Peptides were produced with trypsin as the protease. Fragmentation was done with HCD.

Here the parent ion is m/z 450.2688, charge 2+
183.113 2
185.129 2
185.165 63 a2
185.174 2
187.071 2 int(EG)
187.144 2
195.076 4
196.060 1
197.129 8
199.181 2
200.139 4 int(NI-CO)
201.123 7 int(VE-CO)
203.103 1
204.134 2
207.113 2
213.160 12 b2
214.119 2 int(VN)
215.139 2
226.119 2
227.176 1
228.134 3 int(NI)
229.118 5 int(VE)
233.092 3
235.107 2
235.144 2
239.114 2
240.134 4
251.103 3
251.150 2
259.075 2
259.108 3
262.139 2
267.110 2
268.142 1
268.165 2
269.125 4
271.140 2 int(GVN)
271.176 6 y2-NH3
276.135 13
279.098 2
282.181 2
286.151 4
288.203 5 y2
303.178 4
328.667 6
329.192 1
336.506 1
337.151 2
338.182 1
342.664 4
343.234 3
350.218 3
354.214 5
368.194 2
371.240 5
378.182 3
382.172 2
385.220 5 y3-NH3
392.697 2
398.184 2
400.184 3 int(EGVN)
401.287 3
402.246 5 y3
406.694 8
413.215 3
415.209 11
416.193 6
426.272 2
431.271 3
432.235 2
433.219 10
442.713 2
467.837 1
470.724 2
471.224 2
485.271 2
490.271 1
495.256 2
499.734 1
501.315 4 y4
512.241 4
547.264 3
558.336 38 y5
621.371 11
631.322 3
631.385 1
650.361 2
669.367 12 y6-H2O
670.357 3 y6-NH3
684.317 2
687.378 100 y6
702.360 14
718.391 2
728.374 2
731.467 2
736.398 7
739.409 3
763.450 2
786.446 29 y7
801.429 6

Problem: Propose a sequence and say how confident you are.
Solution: IVEGVNIR
Confidence: 99%

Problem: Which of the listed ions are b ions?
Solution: b2.